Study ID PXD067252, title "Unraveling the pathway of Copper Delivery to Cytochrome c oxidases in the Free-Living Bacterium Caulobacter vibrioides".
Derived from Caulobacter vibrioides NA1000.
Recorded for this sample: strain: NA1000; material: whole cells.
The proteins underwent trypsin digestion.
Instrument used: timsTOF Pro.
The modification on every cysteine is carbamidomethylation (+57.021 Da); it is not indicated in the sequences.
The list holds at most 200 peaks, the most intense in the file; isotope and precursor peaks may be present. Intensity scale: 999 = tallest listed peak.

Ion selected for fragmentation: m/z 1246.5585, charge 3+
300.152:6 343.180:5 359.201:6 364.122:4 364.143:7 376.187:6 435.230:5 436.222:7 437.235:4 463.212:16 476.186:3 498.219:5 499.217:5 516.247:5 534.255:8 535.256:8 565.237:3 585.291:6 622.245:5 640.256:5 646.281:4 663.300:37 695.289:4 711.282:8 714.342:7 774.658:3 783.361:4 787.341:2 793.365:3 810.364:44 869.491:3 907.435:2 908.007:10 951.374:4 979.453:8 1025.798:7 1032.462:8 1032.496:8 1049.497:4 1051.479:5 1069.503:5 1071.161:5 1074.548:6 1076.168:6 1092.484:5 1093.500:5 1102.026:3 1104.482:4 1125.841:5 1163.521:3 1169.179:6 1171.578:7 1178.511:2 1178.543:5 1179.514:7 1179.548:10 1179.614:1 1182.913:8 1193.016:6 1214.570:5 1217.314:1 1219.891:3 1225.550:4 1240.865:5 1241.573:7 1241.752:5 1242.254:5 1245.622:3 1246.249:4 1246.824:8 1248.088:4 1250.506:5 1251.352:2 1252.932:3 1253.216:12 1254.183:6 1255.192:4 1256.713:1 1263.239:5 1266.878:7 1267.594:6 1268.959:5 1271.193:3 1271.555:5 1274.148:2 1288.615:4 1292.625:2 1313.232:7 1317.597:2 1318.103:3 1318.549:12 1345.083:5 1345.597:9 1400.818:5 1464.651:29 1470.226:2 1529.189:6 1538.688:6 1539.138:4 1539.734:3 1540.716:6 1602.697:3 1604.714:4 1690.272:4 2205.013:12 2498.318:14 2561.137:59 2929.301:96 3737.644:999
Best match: SFEVAEFPAAEPEEPAFAHDDYAIADGFEPESPR (60%)
Observed mass: 3736.654 Da
Ion assignments: 359.201 y3 | 585.291 y5 | 714.342 y6 | 1104.482 y10 | 1288.615 y12 | 2205.013 y20 | 1345.083 y24 2+ | 1464.651 y27 2+ | 1602.697 y29 2+ | 364.143 b3 | 463.212 b4 | 534.255 b5 | 663.300 b6 | 810.364 b7 | 907.435 b8 | 1049.497 b10 | 1178.543 b11 | 1317.597 b24 2+ | 1271.555 y23-H2O 2+ | 1529.189 y28-H2O 2+ | 516.247 b5-H2O | 1240.865 prec-NH3 3+ | 3737.644 prec | 1318.103 b24 2+ isotope